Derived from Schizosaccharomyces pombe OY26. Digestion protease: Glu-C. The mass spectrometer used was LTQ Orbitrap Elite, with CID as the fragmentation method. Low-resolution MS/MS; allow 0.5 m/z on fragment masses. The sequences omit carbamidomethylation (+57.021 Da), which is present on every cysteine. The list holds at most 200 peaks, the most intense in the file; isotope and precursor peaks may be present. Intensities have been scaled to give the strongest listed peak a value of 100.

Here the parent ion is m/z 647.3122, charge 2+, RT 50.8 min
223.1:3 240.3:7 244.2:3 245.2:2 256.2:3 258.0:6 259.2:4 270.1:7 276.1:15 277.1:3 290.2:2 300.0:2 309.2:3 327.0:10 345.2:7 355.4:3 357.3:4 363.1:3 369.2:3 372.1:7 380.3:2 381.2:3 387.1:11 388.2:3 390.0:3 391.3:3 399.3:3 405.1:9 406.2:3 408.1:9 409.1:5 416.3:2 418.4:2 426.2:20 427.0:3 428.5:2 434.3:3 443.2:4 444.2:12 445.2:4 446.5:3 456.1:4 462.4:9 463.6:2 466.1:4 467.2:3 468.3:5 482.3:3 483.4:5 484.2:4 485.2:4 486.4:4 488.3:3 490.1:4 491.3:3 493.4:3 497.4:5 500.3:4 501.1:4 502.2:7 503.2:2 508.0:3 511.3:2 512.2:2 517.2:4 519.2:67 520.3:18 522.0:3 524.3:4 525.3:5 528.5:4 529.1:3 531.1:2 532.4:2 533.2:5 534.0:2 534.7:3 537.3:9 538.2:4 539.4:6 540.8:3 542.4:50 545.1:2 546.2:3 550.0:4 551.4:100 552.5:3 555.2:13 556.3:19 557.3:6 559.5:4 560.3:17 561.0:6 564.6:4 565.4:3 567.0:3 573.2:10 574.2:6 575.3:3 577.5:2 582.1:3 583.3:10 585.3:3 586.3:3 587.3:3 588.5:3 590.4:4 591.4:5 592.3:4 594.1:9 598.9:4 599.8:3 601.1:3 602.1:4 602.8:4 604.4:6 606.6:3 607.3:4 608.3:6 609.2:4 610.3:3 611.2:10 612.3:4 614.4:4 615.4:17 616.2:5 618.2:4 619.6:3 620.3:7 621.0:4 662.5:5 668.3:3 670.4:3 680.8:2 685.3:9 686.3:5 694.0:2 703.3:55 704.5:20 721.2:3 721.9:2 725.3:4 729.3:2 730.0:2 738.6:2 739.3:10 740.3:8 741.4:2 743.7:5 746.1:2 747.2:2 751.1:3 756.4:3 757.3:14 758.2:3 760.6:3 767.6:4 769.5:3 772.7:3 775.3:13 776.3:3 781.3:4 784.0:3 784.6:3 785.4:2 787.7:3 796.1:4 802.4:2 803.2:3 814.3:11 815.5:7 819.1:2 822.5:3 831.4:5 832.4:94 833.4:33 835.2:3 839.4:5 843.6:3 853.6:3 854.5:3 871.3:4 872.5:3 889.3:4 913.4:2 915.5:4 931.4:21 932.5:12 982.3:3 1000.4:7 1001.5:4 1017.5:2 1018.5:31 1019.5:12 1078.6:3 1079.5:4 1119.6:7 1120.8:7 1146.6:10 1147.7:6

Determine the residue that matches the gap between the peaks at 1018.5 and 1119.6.
Gap: 101.1 | Match: threonine (T) | Residue mass: 101.0

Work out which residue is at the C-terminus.
Glutamate [E].

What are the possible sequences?
SSTSVEALNEKE
P(correct): 0.99

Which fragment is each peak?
{"405.1": "y3", "519.2": "y4", "703.3": "y6", "832.4": "y7", "931.4": "y8", "1018.5": "y9", "1119.6": "y10", "560.3": "y10^2", "363.1": "b4", "775.3": "b8", "1146.6": "b11", "615.4": "y5-NH3", "685.3": "y6-H2O", "814.3": "y7-H2O", "551.4": "y10-H2O^2", "444.2": "b5-H2O", "573.2": "b6-H2O", "757.3": "b8-H2O", "276.1": "b3 or y2", "406.2": "y3 iso1", "445.2": "b5-H2O iso1", "520.3": "y4 iso1", "616.2": "y5-NH3 iso1", "704.5": "y6 iso1", "758.2": "b8-H2O iso1", "776.3": "b8 iso1", "833.4": "y7 iso1", "932.5": "y8 iso1", "1019.5": "y9 iso1", "1147.7": "b11 iso1"}